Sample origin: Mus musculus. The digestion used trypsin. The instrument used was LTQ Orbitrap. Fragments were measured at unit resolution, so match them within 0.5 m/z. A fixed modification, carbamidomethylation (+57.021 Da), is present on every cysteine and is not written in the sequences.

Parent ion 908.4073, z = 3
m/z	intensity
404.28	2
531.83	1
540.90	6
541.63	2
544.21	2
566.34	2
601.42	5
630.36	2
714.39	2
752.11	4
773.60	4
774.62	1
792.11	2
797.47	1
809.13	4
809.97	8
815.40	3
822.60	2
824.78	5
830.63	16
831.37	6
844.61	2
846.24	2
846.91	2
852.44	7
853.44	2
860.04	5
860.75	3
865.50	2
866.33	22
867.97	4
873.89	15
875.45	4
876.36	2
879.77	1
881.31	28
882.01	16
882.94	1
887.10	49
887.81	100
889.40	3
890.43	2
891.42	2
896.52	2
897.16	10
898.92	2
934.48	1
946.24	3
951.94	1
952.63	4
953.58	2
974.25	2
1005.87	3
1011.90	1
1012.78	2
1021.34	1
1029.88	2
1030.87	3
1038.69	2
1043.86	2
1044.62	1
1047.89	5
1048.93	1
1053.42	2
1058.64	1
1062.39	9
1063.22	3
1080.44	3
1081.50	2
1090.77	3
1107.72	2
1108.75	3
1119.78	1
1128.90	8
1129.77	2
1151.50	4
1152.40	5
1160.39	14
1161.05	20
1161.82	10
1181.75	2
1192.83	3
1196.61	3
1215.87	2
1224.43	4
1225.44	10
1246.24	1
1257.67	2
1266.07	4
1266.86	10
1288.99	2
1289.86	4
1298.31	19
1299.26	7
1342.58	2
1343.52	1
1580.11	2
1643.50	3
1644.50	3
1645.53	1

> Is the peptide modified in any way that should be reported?
Yes (oxidation on M2 and oxidation on M9).

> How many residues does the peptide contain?
25 residues long.

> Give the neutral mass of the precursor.
2722.200 Da; that is (m/z − 1.00728) times 3.

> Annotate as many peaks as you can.
1298.31 y24^2+ | 830.63 b23^3+ | 1160.39 y21^2+ | 1062.39 b19^2+ or y10-H2O | 809.97 y14^2+ | 815.40 y8 | 1080.44 y10 | 1090.77 b20^2+ | 404.28 b4 | 1081.50 y10 M+1

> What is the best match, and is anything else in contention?
KM(+15.99)GAPEAGM(+15.99)AEYLFDKHTLGHGDES - very high

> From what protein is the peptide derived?
Ferritin heavy chain (Fth1, P09528), residues 158 to 182.

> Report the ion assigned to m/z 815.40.
m/z 815.40 = y8; the last 8 residues (TLGHGDES), charge 1+.